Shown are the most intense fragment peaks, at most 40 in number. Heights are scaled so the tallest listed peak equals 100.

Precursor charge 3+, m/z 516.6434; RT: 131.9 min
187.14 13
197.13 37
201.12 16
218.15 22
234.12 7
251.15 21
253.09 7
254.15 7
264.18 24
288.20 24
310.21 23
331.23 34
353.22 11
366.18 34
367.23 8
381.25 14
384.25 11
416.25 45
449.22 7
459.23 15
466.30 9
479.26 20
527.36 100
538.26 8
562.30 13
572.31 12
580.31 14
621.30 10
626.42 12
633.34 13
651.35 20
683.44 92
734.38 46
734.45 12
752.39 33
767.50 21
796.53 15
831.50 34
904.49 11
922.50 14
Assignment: LHDITATIGVPVIAK
Conf.: very strong
Modified residues: none
Chemical formula: C71H122N18O20
Calculated mass: 1546.9083 Da
Error: +0.1 ppm
Backbone bonds with an ion: 11 of 14
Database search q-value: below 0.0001
Species: Chlorobaculum tepidum
Neutral mass: 1546.908 Da
Residues whose order the peaks leave open: L1-H2, P11-V12, A14-K15
Peak identities:
- 197.13: int VP
- 201.12: y2-NH3
- 218.15: y2
- 251.15: b2
- 253.09: int HD
- 254.15: int GVP
- 264.18: y5++
- 310.21: int PVI
- 331.23: y3
- 353.22: int GVPV
- 366.18: b3
- 367.23: int IGVP
- 381.25: int PVIA
- 479.26: b4
- 527.36: y5
- 562.30: b5-H2O
- 580.31: b5
- 626.42: y6
- 633.34: b6-H2O
- 651.35: b6
- 683.44: y7
- 734.38: b7-H2O
- 752.39: b7
- 796.53: y8
- 904.49: b9-H2O
- 922.50: b9

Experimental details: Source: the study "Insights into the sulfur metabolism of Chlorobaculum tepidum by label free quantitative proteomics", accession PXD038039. In terms of species, the sample is from Chlorobaculum tepidum TLS. Sample details: material: whole cell lysate; time: 20 hours post incubation. Digestion was done with trypsin. Precursors were fragmented using HCD.